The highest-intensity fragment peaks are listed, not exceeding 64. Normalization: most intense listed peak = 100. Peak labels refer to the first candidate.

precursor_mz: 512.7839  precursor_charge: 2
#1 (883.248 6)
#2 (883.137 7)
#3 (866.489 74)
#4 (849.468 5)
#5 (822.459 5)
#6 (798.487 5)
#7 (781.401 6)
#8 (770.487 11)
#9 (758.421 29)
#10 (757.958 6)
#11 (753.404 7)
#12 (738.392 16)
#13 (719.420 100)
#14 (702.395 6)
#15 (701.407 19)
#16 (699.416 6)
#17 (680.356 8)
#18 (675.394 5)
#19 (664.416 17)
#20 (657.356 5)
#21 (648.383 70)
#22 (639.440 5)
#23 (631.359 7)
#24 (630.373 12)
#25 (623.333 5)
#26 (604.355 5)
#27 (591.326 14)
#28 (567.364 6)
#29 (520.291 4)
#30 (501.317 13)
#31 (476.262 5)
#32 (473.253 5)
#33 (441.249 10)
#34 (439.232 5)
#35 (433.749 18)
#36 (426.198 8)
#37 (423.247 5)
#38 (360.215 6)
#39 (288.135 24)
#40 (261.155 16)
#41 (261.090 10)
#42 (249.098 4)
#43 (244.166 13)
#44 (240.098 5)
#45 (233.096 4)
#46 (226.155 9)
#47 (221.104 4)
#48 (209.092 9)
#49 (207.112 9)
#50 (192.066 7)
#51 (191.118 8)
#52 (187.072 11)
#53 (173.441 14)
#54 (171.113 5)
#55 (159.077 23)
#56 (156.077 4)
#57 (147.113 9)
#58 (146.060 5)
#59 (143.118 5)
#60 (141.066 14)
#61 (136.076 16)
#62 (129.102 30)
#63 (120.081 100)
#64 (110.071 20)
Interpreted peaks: y1 at 147.113 | y2 at 244.166 | y4 at 501.317 | y5 at 648.383 | y6 at 719.420 | y6 2+ at 360.215 | y7 at 866.489 | y7 2+ at 433.749 | b2 at 159.077 | b6 at 680.356 | b7 at 781.401 | y1-H2O at 129.102 | y2-H2O at 226.155 | y5-H2O at 630.373 | y5-NH3 at 631.359 | y6-H2O at 701.407 | y6-NH3 at 702.395 | y7-NH3 at 849.468 | b2-H2O at 141.066 | b3-H2O at 288.135 | a7 at 753.404 | int. AFRT at 476.262 | immonium F at 120.081
Call: GTFAFRTPK
Confidence: near certain, 99%
Theoretical neutral mass: 1023.5502 Da | Precursor mass error: +3.0 ppm | Cleavages seen: 7 of 8 | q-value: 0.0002 | Organism: Homo sapiens | Measured neutral mass: 1023.553 Da

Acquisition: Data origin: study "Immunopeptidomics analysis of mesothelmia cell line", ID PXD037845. The sample was taken from Homo sapiens. The spectra come from peptides that were not subjected to protease digestion. Note that the instrument was Orbitrap Fusion.